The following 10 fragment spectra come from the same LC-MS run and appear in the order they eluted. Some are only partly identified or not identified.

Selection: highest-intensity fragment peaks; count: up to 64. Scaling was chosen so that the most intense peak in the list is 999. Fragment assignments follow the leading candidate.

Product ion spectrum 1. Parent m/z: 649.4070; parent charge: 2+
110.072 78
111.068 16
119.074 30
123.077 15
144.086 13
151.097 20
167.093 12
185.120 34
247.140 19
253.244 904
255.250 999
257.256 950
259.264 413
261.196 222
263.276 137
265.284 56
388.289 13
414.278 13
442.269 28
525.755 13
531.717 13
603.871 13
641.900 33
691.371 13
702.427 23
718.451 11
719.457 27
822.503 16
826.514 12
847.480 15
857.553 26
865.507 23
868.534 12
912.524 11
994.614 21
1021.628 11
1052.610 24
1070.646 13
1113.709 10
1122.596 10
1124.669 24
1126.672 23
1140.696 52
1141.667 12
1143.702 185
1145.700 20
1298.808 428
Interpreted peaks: none
Sequences that fit: no reliable match

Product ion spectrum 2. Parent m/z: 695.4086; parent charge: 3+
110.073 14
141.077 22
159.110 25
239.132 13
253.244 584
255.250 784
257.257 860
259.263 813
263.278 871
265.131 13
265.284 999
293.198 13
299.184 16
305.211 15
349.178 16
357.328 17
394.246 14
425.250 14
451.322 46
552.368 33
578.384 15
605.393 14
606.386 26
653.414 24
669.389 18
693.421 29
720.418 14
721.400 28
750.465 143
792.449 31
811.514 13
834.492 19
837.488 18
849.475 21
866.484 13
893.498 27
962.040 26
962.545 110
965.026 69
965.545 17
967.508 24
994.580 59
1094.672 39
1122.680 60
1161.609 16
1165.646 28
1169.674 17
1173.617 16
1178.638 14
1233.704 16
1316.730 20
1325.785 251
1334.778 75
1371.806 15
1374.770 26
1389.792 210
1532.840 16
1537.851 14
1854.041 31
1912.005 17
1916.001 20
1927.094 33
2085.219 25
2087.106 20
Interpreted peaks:
451.322	y1+ +K[+304.2071]
552.368	y2+ +T
653.414	y3+ +T
750.465	y4+ +P
962.545	y6+ +PD
1122.680	b4+
1334.778	b6+ +PD
1532.840	b8+ +PT
1316.730	b6-H2O+
Sequences that fit:
- [+304.2071]-K[+304.2071]QEQPDPTTK[+304.2071]: medium

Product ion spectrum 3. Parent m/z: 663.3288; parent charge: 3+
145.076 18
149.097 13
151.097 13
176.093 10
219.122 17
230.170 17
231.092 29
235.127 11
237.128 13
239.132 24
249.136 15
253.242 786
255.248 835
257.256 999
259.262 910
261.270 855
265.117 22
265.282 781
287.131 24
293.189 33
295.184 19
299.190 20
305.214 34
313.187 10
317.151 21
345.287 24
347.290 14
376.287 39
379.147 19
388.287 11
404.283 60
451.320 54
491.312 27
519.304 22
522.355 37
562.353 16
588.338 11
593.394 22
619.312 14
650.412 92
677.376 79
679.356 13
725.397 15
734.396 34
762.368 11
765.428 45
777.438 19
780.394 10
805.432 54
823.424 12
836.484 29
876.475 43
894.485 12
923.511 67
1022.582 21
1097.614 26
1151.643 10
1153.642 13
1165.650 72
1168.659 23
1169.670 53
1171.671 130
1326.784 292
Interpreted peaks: none
Sequences that fit: unassigned
Some peaks fit a peptide that may have been co-isolated: [+304.2071]-VSADGAAK[+304.2071] (2+, m/z 663.90): y1+ 451.320, b2+ 491.312, y2+ 522.355, b3+ 562.353, y3+ 593.394, y4+ 650.412, b4+ 677.376, b5+ 734.396, b6+ 805.432, y6+ 836.484, b7+ 876.475, y7+ 923.511

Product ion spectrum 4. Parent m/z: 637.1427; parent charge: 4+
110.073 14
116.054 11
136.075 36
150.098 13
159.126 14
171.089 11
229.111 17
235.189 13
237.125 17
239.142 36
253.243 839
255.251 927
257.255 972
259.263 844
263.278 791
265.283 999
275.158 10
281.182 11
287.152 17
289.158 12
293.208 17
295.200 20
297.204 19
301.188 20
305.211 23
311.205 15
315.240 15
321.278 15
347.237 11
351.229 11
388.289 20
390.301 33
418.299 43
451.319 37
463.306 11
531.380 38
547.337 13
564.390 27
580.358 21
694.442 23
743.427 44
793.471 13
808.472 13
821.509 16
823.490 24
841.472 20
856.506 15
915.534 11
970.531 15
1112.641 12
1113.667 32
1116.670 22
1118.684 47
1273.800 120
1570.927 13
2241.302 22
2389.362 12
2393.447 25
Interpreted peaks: none
Sequences that fit: no peptide assigned

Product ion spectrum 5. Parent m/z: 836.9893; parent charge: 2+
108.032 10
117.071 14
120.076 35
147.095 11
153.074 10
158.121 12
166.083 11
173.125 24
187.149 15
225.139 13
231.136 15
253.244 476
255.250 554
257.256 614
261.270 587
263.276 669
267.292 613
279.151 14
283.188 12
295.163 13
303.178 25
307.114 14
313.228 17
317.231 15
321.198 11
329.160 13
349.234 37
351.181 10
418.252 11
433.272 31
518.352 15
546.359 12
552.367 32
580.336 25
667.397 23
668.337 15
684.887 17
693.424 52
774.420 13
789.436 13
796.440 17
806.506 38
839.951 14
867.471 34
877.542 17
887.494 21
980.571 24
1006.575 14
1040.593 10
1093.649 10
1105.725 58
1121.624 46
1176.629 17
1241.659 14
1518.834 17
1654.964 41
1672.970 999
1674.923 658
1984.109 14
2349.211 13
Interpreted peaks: none
Sequences that fit: no reliable match

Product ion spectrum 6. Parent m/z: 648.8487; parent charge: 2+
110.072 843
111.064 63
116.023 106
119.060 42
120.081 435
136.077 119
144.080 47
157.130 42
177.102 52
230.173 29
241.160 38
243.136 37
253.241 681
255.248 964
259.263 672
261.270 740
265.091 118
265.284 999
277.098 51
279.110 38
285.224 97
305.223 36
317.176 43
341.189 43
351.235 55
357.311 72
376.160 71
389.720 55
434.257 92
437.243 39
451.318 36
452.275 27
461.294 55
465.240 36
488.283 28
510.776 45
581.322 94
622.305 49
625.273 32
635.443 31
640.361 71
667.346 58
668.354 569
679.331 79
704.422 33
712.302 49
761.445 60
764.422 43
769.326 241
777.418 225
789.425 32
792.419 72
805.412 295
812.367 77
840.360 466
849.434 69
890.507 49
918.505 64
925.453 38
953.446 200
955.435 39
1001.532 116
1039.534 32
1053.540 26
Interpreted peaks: none
Sequences that fit: no peptide assigned

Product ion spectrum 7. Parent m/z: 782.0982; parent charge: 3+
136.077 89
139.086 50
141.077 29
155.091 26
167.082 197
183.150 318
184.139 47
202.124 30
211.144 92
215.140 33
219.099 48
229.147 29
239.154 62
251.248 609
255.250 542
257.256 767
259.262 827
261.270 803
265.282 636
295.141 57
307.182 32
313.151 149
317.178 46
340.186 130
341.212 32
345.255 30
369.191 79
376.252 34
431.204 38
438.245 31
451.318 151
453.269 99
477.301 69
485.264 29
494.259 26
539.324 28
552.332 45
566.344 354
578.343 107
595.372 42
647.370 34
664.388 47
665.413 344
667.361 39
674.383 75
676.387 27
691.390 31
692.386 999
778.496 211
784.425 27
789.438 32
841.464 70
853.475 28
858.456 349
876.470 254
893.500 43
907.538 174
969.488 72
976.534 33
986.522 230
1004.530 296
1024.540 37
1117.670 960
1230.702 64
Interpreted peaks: none
Sequences that fit: not identified

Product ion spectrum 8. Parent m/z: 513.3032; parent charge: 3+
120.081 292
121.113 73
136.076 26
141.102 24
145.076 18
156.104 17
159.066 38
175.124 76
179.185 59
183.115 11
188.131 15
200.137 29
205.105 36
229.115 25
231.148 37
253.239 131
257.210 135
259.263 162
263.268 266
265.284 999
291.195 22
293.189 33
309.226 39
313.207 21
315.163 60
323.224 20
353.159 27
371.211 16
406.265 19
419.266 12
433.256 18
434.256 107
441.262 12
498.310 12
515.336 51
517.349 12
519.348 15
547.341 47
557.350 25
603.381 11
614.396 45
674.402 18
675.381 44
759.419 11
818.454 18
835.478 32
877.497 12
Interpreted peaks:
515.336	y4+
614.396	y5+ +V
434.256	b1+ +[+304.2071]-E
547.341	b2+ +I
498.310	y4-NH3+
759.419	b4-H2O+
406.265	a1+
519.348	a2+
120.081	F immonium
Sequences that fit:
- [+304.2071]-EIETFVNLLR: medium

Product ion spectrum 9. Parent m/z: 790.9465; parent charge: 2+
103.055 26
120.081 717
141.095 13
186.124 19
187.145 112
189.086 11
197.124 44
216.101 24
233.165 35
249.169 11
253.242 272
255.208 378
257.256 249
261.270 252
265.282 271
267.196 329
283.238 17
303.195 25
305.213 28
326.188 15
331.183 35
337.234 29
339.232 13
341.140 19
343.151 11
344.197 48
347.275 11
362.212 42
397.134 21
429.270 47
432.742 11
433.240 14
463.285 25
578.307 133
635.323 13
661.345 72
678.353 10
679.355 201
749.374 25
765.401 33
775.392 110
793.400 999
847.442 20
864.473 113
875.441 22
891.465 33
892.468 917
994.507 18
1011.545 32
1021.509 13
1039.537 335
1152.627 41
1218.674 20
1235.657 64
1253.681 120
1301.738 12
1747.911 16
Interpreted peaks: none
Sequences that fit: unassigned

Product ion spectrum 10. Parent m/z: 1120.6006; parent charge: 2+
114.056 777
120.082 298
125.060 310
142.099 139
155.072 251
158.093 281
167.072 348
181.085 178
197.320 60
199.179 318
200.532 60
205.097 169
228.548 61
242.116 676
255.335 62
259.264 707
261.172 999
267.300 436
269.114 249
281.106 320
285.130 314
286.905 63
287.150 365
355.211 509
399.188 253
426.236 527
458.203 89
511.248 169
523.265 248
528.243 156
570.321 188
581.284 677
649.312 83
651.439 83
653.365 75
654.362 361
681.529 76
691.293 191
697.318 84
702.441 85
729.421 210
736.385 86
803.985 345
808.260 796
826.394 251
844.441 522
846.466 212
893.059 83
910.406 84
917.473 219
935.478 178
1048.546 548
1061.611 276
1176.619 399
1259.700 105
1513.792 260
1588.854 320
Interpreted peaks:
729.421	y7+
844.441	y8+ +D
114.056	b1+ +[+42.0106]-A
242.116	b2+ +Q
426.236	b4+ +LA
653.365	b6+ +NI
158.093	y1-NH3+
1513.792	y14-NH3+
935.478	b9-NH3+
Sequences that fit:
- [+42.0106]-AQLANIGELLSMLDSPTLGVR: low

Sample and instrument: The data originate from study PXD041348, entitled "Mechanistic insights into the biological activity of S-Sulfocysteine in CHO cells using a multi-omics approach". Sample organism: Cricetulus griseus. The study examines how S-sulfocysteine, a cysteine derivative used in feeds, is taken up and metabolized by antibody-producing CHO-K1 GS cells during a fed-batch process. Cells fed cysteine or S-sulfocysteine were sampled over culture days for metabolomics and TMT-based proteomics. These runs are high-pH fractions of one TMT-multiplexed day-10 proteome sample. Recorded for this sample: run type: fraction series; strain: CHO-K1 GS; material: cells; extract: tryptic peptides, high pH reversed-phase fraction; fraction: fraction 3. The proteins underwent trypsin digestion. Spectra from timsTOF Pro.